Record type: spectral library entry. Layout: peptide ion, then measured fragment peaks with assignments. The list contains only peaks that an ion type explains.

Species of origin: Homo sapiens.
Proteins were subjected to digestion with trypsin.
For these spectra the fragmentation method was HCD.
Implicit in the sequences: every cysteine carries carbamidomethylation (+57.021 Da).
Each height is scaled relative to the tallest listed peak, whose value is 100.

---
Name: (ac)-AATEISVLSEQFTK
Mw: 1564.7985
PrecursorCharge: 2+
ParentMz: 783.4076
mz_values: [114.0554, 120.0812, 129.1021, 130.0864, 145.0969, 147.1127, 155.0811, 169.0972, 173.0927, 173.1285, 185.0918, 187.1079, 201.1231, 203.1024, 213.0864, 230.1499, 231.0965, 240.0979, 248.1384, 248.1599, 258.1079, 258.1442, 268.1287, 276.1337, 282.1791, 284.1245, 286.1397, 300.1919, 302.1357, 312.1548, 330.1642, 344.1809, 345.1400, 377.2220, 395.2296, 397.1708, 415.1811, 505.2727, 506.2619, 510.2562, 523.2854, 528.2673, 597.2870, 615.2977, 652.3260, 696.3565, 739.3619, 834.4421, 852.4449, 951.5180, 1021.5261, 1038.5446, 1151.6272, 1280.6711]
intensity_values: [2, 7, 11, 6, 3, 10, 12, 1, 2, 2, 23, 2, 4, 3, 10, 2, 14, 2, 2, 14, 2, 6, 76, 1, 2, 8, 27, 2, 3, 6, 2, 2, 7, 2, 21, 100, 56, 2, 3, 2, 10, 26, 39, 8, 18, 20, 48, 3, 59, 18, 3, 64, 30, 10]
ann: ["b1", "immonium F", "y1-18", "y1-17", "int. AT-28", "y1", "int. AT-18", "int. SV-18", "int. AT", "int. IS-28", "b2", "int. SV", "int. IS", "int. TE-28", "int. TE-18", "y2-18", "int. TE", "int. EQ-18", "int. QF-28", "y2", "int. EQ", "a3", "b3-18", "int. QF", "int. ISV-18", "int. ATE-18", "b3", "int. ISV", "int. ATE", "int. EIS-18", "int. EIS", "int. TEI", "int. SEQ", "y3-18", "y3", "b4-18", "b4", "y4-18", "y4-17", "b5-18", "y4", "b5", "b6-18", "b6", "y5", "b7-18", "y6", "y7-18", "y7", "y8", "y9-17", "y9", "y10", "y11"]
Confidence: very strong

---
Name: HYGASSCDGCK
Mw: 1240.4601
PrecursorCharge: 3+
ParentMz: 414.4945
mz_values: [101.0715, 110.0717, 129.0659, 129.1024, 130.0864, 133.0431, 136.0759, 147.1129, 193.0973, 218.0595, 221.0928, 248.0694, 249.6084, 273.1340, 276.0652, 289.1319, 290.1165, 293.1260, 301.1296, 307.1435, 311.6021, 320.1148, 333.0869, 340.1410, 358.1508, 364.1648, 401.1930, 429.1881, 461.1804, 479.1920, 488.2261, 498.2097, 516.2181, 585.2419, 603.2558, 621.2084, 622.1957, 639.2221, 708.2393, 726.2547]
intensity_values: [6, 56, 9, 48, 29, 74, 7, 51, 11, 5, 7, 6, 10, 25, 8, 6, 6, 15, 66, 24, 5, 18, 16, 27, 48, 83, 13, 76, 9, 100, 10, 61, 26, 21, 11, 5, 14, 51, 5, 18]
ann: ["int. GA-28", "immonium H", "int. GA", "y1-18", "y1-17", "immonium C(cam)", "immonium Y", "y1", "int. YG-28", "int. GC", "int. YG", "int. SC", "b5-18(2+)", "a2", "int. CD", "y2-18", "y2-17", "b6-18(2+)", "b2", "y2", "y5-17(2+)", "y5(2+)", "int. CDG", "b3-18", "b3", "y3", "a4", "b4", "y4-18", "y4", "a5", "b5-18", "b5", "b6-18", "b6", "y5-18", "y5-17", "y5", "y6-18", "y6"]
Confidence: very strong

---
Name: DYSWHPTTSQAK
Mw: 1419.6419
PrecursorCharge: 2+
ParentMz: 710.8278
mz_values: [101.0713, 110.0714, 129.1021, 130.0861, 136.0755, 147.1127, 159.0913, 218.1493, 235.1193, 251.1019, 279.0966, 324.1452, 348.1191, 366.1276, 393.1656, 411.1777, 426.2223, 433.2401, 435.2258, 528.2635, 534.1980, 534.2889, 571.7830, 586.2795, 635.3290, 653.3040, 661.2701, 689.2606, 701.8287, 702.3168, 714.3768, 715.3679, 732.3874, 851.4293, 869.4453, 1142.5503]
intensity_values: [6, 42, 27, 9, 10, 11, 31, 10, 3, 22, 10, 7, 4, 9, 2, 7, 3, 3, 15, 2, 4, 2, 10, 2, 7, 10, 19, 20, 2, 3, 2, 3, 100, 8, 23, 5]
ann: ["immonium Q", "immonium H", "y1-18", "y1-17", "immonium Y", "y1", "immonium W", "y2", "int. HP", "a2", "b2", "int. WH", "b3-18", "b3", "int. SWH-18", "int. SWH", "y8-18(2+)", "y4", "y8(2+)", "y9(2+)", "b4-18", "y5", "y10(2+)", "int. PTTSQA", "y6", "y11(2+)", "a5", "b5", "precursor-18(2+)", "precursor-17(2+)", "y7-18", "y7-17", "y7", "y8-18", "y8", "y10"]
Confidence: very strong